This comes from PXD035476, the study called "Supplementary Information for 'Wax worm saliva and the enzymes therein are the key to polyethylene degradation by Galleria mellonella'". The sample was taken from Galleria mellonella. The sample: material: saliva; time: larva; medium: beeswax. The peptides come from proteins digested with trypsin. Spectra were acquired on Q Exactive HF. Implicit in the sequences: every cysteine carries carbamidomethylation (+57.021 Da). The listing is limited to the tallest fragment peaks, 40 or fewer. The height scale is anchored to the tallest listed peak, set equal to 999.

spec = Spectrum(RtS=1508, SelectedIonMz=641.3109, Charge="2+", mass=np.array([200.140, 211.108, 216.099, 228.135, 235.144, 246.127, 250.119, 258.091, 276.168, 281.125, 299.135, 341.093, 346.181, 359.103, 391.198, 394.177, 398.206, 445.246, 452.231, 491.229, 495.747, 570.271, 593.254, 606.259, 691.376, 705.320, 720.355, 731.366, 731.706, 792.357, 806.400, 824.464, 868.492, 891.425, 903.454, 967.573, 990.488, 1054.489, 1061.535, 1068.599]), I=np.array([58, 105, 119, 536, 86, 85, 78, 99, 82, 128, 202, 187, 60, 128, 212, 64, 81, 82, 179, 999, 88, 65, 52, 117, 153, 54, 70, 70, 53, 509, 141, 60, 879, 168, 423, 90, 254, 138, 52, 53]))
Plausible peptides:
* INYVSVDPCSK - high, 99%
Formula: C55H88N14O19S | Monoisotopic mass: 1280.6071 Da | Error: +0.1 ppm | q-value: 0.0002 | Neutral mass: 1280.607 Da
Ion assignments: 200.140 is a_2+, 211.108 is b_2-NH3+, 228.135 is b_2+, 258.091 is PC internal, 391.198 is b_3+, 394.177 is y_3+, 491.229 is y_4+, 606.259 is y_5+, 705.320 is y_6+, 792.357 is y_7+, 891.425 is y_8+, 1054.489 is y_9+